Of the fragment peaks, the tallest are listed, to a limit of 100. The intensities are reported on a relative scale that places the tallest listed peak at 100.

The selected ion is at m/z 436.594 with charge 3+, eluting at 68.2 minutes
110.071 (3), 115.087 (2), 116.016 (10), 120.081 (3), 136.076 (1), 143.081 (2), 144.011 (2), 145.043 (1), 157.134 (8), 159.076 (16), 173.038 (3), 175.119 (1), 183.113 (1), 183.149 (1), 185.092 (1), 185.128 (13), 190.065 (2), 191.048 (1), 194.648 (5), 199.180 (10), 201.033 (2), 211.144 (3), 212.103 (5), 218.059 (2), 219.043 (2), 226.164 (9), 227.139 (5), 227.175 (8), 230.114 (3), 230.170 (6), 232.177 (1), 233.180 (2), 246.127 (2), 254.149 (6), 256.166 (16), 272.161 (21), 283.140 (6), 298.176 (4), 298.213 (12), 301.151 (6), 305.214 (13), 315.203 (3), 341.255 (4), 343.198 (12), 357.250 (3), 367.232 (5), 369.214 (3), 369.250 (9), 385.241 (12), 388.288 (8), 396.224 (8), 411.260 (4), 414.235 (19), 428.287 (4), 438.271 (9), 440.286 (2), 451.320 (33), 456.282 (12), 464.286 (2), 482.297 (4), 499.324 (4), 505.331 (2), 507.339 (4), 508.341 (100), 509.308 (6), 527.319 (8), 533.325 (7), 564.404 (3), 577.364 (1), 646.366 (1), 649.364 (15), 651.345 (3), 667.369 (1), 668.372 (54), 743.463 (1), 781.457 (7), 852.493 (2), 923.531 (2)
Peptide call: SALIAALC(cam)GK(tmtpro)
Certainty: very strong
Modified residues: carbamidomethylation on C8 and a TMTpro tag on K10
Chemical formula: C51[13C]7H103N13[15N]2O16S
Calculated mass: 1306.7603 Da
Stretches of unproven order: S1-A2
Explained peaks:
* 451.32 = y1+
* 226.16 = y1++
* 508.34 = y2+
* 668.37 = y3+
* 781.46 = y4+
* 852.49 = y5+
* 923.53 = y6+
* 159.08 = b2+
* 272.16 = b3+
* 385.24 = b4+
* 456.28 = b5+
* 527.32 = b6+
* 651.35 = y3-NH3+
* 254.15 = b3-H2O+
* 367.23 = b4-H2O+
* 438.27 = b5-H2O+
* 509.31 = b6-H2O+
* 357.25 = a4+
* 428.29 = a5+
* 499.32 = a6+
* 115.09 = int. AA-CO
* 143.08 = int. AA
* 157.13 = int. AL-CO
* 185.13 = int. AL
* 190.07 = int. C(cam)G-CO
* 199.18 = int. LI-CO
* 218.06 = int. C(cam)G
* 227.18 = int. LI
* 256.17 = int. IAA
* 298.21 = int. ALI
* 369.25 = int. ALIA
* 305.21 = whole tag

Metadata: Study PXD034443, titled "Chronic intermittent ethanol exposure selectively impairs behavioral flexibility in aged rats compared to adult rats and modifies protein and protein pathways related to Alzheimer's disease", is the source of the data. This sample is of Rattus norvegicus origin. Experimental condition: material: hippocampus; time: young adult (8 weeks old at start); tmt mix: ethanol gavage and water gavage rats; fraction: 10. Enzyme: trypsin. Source instrument: Q Exactive HF.